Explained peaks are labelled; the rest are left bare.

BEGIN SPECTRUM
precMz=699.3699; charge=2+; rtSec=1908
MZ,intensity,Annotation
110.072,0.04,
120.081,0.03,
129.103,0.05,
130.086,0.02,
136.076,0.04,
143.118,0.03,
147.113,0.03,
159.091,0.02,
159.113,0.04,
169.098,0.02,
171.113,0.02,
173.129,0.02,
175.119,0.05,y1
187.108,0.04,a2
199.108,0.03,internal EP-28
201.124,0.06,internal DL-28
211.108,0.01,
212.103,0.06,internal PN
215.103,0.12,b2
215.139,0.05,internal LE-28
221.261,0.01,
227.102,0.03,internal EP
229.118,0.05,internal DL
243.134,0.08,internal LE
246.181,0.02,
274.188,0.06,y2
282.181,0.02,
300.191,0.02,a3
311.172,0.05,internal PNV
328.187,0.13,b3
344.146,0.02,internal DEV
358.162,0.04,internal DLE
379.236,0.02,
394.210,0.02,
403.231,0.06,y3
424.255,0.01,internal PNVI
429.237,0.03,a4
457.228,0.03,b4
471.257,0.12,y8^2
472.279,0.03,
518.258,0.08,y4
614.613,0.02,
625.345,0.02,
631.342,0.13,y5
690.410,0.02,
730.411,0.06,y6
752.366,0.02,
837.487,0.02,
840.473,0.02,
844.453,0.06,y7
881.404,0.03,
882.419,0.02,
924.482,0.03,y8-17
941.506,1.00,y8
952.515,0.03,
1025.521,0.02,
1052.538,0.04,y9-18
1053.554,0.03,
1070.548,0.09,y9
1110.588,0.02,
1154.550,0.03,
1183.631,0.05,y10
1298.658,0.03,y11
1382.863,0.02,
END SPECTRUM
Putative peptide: VDLEPNVIDEVR
Estimated confidence: very high, 99%
Other candidates: none
Calculated mass: 1396.7198 Da
Precursor error: +3.9 ppm
Explained intensity: 77%
Bonds covered: 11 of 11
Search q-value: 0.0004
Precursor neutral mass: 1396.725 Da
Peptide ends: one end was not made by the enzyme
Residues whose order the peaks leave open: none

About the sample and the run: Organism of origin: Saccharomyces cerevisiae. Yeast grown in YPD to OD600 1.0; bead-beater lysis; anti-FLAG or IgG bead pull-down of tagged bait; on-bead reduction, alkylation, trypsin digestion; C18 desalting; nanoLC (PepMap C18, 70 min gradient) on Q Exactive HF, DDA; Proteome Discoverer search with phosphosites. Experimental condition: material: affinity-purified protein complexes from cell lysate; medium: YPD rich medium; time: grown to OD600 1.0; extract: anti-FLAG or IgG bead affinity purification, on-bead trypsin digest. Enzyme used for proteolysis: trypsin. The fragmentation method was HCD, and the measurements were made on Q Exactive HF.